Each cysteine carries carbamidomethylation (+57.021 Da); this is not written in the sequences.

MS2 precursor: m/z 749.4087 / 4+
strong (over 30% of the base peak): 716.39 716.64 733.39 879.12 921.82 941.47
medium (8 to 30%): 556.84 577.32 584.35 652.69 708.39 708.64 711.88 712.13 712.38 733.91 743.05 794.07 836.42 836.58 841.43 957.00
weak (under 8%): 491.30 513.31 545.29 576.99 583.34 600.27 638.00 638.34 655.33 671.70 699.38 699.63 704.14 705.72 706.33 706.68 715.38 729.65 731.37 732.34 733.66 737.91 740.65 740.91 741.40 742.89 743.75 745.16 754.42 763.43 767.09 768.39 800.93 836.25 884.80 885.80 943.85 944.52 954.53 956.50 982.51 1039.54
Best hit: IRDRGIGM[Oxidation]TKDDLIKNLGTIAKSGTSAF
Estimated probability: 90%
Molecular formula: C128H220N38O42S; Monoisotopic mass: 2993.5968 Da; Mass error: +3.0 ppm; Bond coverage: 8 of 27; Protein match: Heat shock protein 90B (HSP90B, A0A220IUF1); Position in protein: 145-172; Order taken from the database: I1-G7, M8-L13, N16-L17, T19-I20, A21-A27
Peak labels:
652.69  b17+++
743.05  y21+++
577.32  b15+++ isotope
1039.54  y11
768.39  y8
800.93  b14++
576.99  b15+++
754.42  y15++
671.70  b18+++
745.16  prec-NH3++++
943.85  b27+++

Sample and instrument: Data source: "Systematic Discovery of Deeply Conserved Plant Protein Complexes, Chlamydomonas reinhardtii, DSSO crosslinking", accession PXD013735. Taxon: Chlamydomonas reinhardtii. The sample: run type: fraction series; strain: UTEX 90; material: whole-cell native extract; treatment: DSSO crosslinking (0.5 mM, 1 hour); extract: size exclusion chromatography fraction of native extract; fraction: SEC fraction 14. The sample was digested using chymotrypsin. Instrument: Orbitrap Fusion Lumos; fragmentation: CID.